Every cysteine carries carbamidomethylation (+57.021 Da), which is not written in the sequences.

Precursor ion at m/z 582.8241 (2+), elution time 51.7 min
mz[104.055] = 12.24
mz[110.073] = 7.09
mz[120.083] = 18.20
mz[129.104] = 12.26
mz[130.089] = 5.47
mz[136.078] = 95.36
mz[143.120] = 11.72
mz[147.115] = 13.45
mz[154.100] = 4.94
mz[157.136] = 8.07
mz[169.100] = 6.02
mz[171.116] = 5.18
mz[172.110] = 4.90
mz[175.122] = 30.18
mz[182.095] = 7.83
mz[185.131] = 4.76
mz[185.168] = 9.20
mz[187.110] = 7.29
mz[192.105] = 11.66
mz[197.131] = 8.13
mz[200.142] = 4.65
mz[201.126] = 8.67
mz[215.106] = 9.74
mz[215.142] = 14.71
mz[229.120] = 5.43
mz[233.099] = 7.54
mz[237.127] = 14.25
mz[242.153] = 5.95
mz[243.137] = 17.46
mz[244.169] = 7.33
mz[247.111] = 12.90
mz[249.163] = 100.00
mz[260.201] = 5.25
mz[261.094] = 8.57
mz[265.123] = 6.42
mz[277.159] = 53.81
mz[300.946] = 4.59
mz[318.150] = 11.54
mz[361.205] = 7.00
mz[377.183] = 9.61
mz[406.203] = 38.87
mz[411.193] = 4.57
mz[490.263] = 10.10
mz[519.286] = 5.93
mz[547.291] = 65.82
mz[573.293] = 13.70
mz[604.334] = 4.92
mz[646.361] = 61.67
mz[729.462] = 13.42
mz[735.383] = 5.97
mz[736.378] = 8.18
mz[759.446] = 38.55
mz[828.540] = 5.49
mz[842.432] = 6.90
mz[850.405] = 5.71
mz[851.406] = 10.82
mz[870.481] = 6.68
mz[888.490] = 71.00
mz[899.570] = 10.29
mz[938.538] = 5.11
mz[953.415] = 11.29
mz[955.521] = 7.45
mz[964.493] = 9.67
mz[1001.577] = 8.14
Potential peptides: {"YLEIVGLSDR": "secure"}
PTMs: none
Formula: C52H85N13O17
Calculated monoisotopic mass: 1163.6186 Da
Cleavages seen: 7 of 9
Residues the ladder does not order: G6-L7, S8-D9
Peak labels:
* 175.122 = y1 +R
* 377.183 = y3 +SD
* 547.291 = y5 +GL
* 646.361 = y6 +V
* 759.446 = y7 +I
* 888.490 = y8 +E
* 1001.577 = y9 +L
* 277.159 = b2 +YL
* 406.203 = b3 +E
* 519.286 = b4 +I
* 870.481 = y8-H2O
* 249.163 = a2
* 143.120 = internal GL-CO
* 171.116 = internal GL
* 201.126 = internal LS
* 215.142 = internal LE-CO
* 243.137 = internal LE
* 136.078 = immonium Y

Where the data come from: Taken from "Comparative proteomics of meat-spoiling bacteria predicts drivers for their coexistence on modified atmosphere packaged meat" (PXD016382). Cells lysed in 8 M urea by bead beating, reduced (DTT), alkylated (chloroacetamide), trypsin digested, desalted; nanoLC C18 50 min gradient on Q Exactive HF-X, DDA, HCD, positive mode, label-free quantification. The sample: material: bacterial cells; medium: meat simulation medium; time: exponential growth phase. Digestion enzyme: trypsin. Spectra from Q Exactive HF-X, fragmentation method HCD.